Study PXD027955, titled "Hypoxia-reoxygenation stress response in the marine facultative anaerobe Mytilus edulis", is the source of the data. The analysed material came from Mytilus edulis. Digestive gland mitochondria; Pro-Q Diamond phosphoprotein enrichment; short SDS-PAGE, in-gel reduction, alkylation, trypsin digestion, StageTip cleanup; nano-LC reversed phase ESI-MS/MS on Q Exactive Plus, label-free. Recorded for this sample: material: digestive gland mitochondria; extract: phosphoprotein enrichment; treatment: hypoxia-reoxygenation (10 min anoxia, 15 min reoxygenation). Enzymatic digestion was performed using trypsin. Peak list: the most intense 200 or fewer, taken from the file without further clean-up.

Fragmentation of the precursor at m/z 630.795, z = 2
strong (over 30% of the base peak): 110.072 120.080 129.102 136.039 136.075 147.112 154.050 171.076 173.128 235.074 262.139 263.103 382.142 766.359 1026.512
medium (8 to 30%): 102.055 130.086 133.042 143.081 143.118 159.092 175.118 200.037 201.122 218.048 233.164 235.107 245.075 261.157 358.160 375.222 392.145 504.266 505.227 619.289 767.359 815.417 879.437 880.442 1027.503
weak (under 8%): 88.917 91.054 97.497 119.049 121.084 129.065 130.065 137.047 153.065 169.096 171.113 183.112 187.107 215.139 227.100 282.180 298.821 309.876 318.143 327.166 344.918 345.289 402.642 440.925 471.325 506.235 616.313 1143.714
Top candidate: SM[Oxidation]FIFDEIDK
Estimated probability: 0.99
Modifications: oxidation on M2
Elemental formula: C57H85N11O19S
Intensity explained: 48%
Bonds covered: 8 of 9
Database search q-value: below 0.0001
Precursor neutral mass: 1259.575 Da
Order not shown by the fragments: S1-M2
Ions assigned: y1 = 147.112 | y2 = 262.139 | y3 = 375.222 | y4 = 504.266 | y5 = 619.289 | y6 = 766.359 | y7 = 879.437 | y8 = 1026.512 | b2 = 235.074 | b3 = 382.142 | y1-H2O = 129.102 | y1-NH3 = 130.086 | b2-CH4SO = 171.076 | b3-CH4SO = 318.143 | internal DEI = 358.160 | internal FDE = 392.145 | internal IFDE = 505.227 | immonium E = 102.055 | immonium F = 120.080 | immonium F isotope = 121.084 | internal IFDE isotope = 506.235 | y6 isotope = 767.359 | y7 isotope = 880.442